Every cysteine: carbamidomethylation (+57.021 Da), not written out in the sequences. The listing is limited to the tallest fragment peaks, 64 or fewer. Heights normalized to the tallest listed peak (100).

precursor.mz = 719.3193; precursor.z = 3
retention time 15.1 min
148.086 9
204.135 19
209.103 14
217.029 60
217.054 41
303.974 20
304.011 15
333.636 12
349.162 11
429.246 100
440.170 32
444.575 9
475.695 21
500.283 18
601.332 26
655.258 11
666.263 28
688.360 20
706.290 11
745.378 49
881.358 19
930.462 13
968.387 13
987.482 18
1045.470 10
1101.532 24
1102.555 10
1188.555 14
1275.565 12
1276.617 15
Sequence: AHCAPESQSSGGGGQGSTAPQGK
Confidence in the match: 99%
Mods: only the fixed ones
Elemental formula: C84H134N30O35S
Calculated monoisotopic mass: 2154.9349 Da
Precursor mass error: +0.6 ppm
Matched intensity: 67%
Protein match: Paralemmin 2 (PALM2, F1N1T3)
Location: 428-450
Species: Bos taurus
Neutral mass: 2154.936 Da
Marked peaks:
148.086 9 <n/a>
204.135 19 <y2>
209.103 14 <b2>
217.029 60 <n/a>
217.054 41 <n/a>
303.974 20 <n/a>
304.011 15 <n/a>
333.636 12 <b6^2+>
349.162 11 <n/a>
429.246 100 <y4>
440.170 32 <b4>
444.575 9 <n/a>
475.695 21 <b9-18^2+>
500.283 18 <y5>
601.332 26 <y6>
655.258 11 <n/a>
666.263 28 <b6>
688.360 20 <y7>
706.290 11 <b15^2+>
745.378 49 <y8>
881.358 19 <b8>
930.462 13 <y10>
968.387 13 <b9>
987.482 18 <y11>
1045.470 10 <n/a>
1101.532 24 <y13>
1102.555 10 <n/a>
1188.555 14 <y14>
1275.565 12 <n/a>
1276.617 15 <n/a>

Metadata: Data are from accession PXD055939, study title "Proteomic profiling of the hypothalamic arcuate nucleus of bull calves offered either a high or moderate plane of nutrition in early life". Sampled organism(s): Bos taurus. Sample conditions: material: hypothalamic arcuate nucleus. The protein sample was treated with trypsin for digestion. MS/MS on Q Exactive HF, fragmentation by HCD.